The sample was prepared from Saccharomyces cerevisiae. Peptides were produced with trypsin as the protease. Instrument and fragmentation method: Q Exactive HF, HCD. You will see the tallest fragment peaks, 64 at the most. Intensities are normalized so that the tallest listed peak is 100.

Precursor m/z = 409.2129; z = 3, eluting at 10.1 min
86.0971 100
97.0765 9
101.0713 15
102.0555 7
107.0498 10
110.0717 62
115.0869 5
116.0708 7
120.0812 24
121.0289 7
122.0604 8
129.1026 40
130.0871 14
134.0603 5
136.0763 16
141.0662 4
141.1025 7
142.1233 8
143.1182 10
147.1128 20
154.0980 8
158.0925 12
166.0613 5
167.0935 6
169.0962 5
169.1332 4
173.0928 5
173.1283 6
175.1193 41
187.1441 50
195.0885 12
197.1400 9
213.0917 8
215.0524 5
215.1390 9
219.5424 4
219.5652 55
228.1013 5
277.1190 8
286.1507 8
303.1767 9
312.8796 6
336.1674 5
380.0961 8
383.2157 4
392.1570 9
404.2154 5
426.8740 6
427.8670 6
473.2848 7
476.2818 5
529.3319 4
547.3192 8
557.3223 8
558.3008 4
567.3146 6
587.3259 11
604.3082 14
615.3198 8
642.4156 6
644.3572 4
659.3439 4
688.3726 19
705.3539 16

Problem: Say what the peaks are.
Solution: imm(L/I) 86.0971, imm(Q) 101.0713, imm(E) 102.0555, imm(H) 110.0717, y1-NH3 158.0925, internal GH-CO 167.0935, y1 175.1193, a2 187.1441, internal GH 195.0885, b2 215.1390, y2-NH3 286.1507, y2 303.1767, y7-H2O++ 404.2154, y4 473.2848, y5 587.3259, y6 688.3726

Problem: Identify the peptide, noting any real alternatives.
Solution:
* TLEGHTNAVQR (prob. 99%)